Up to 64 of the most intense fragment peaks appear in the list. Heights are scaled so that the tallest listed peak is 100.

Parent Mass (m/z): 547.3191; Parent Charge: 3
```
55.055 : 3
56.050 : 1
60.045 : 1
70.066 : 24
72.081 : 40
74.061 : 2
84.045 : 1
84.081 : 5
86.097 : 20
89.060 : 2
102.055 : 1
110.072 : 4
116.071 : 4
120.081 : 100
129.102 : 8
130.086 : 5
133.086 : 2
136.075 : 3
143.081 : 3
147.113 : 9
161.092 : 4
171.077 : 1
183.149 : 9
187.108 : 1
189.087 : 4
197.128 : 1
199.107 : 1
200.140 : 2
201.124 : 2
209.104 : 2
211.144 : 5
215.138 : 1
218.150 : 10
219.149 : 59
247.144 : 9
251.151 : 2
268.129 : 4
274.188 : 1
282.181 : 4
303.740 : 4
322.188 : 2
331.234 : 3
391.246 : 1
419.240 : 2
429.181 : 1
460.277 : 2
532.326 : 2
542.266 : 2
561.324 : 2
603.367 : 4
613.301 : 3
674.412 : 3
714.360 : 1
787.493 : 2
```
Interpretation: FVSTPIAHILTEIAK
Chance of being right: 0.99
Modifications: none
Molecular formula: C77H126N18O21
Calculated mass: 1638.9345 Da
Precursor mass error: +0.6 ppm
Intensity explained: 91%
Bonds covered: 9 of 14
From protein: Membrane protein insertase Oxa1/YidC/SpoIIIJ (YidC) (oxaA2, A0A3F3H1V9)
Protein positions: 33-47
Matched peaks:
imm(F)	120.081
a2	219.149
imm(V)	72.081
imm(P)	70.066
imm(L/I)	86.097
y2	218.150
internal PI-28	183.149
b2	247.144
y1	147.113
y1-18	129.102
imm(K-17)	84.081
internal PI	211.144
y1-17	130.086
imm(H)	110.072
internal ST-28	161.092
internal PIA	282.181
y11^2	603.367
internal ST	189.087
y3	331.234
y6	674.412
internal PIAH	419.240
internal AH	209.104
y1^2	74.061
y5	561.324
y2-18	200.140
y2-17	201.124
y4	460.277
y7	787.493
internal IAH	322.188
internal HI	251.151
internal PIAHI	532.326
imm(E)	102.055
internal LT-18	197.128
imm(S)	60.045
internal LT	215.138
internal ST-18	171.077
internal VS	187.108
imm(E-18)	84.045
internal TP	199.107

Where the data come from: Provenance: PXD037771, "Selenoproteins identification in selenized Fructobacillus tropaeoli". Source organism: Fructobacillus tropaeoli. Recorded for this sample: strain: CRL 2034; material: cell-free extract; medium: MRSf; time: 24 h growth; extract: size-exclusion chromatography selenium peak fraction, trypsin digest. Digest: trypsin. The instrument was Q Exactive HF, and the fragmentation method was HCD.